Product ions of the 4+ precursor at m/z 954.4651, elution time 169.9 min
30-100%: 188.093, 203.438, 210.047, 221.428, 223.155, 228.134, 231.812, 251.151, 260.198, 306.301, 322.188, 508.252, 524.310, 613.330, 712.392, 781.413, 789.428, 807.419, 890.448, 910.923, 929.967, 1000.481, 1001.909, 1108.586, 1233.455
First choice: EAVAHINSLYNYALHLTM[Oxidation]NPDDAHDLVQETYLK - 60%
Measured neutral mass: 3813.831 Da
Assignments: y9 at 1108.586, y2 at 260.198, y6 at 781.413, y4 at 524.310, b5 at 508.252, int(AHI) at 322.188

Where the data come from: Sample: Chlorobaculum tepidum TLS. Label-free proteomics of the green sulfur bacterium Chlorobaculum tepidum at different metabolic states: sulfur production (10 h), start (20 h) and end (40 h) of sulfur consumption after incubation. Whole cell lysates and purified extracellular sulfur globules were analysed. Sample conditions: material: whole cell lysate; time: 40 hours post incubation. The peptides come from proteins digested with trypsin. Acquired with HCD fragmentation.